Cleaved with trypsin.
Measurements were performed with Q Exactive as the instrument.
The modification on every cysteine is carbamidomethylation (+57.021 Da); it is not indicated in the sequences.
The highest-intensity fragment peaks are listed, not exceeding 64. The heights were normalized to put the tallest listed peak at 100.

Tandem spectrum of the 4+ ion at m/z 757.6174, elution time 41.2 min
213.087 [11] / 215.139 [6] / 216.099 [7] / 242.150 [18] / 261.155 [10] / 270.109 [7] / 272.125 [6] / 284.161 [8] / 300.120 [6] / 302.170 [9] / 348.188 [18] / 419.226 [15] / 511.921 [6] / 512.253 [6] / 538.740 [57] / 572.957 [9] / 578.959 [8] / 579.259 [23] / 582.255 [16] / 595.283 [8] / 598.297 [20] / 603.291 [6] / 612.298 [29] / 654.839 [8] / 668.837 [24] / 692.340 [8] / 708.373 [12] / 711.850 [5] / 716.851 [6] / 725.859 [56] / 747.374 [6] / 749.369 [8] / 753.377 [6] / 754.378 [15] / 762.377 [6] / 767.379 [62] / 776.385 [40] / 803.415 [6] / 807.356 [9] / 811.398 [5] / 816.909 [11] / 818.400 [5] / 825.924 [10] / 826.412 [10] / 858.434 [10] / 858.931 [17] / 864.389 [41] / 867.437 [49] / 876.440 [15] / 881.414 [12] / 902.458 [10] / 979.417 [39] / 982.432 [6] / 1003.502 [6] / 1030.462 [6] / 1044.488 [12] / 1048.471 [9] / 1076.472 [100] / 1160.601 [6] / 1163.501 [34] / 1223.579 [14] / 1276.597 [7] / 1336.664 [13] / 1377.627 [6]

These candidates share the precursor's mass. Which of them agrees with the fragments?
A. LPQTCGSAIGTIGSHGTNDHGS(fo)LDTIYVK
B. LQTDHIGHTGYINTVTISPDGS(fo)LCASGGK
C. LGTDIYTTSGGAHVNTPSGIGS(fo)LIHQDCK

Answer: B, LQTDHIGHTGYINTVTISPDGS(fo)LCASGGK.

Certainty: highly likely
Ion assignments: int(PD) = 213.09, int(TI) = 215.14, int(NT) = 216.10, b2 = 242.15, y3 = 261.16, int(PDG) = 270.11, int(TVT-H2O) = 284.16, int(SPD) = 300.12, int(TVT) = 302.17, y4 = 348.19, y5 = 419.23, y11 2+ = 538.74, y6 = 579.26, y12 2+ = 582.26, b5 = 595.28, b11-H2O 2+ = 603.29, b11 2+ = 612.30, b12 2+ = 668.84, y7 = 692.34, b6 = 708.37, b13-H2O 2+ = 716.85, b13 2+ = 725.86, b7-H2O = 747.37, b14-H2O 2+ = 767.38, b14 2+ = 776.39, y8 = 807.36, b15-H2O 2+ = 816.91, b15 2+ = 825.92, y9 = 864.39, b16-H2O 2+ = 867.44, b16 2+ = 876.44, b8 = 902.46, y10 = 979.42, b9 = 1003.50, y11 = 1076.47, y12 = 1163.50, b11 = 1223.58, y13 = 1276.60, b12 = 1336.66, y14 = 1377.63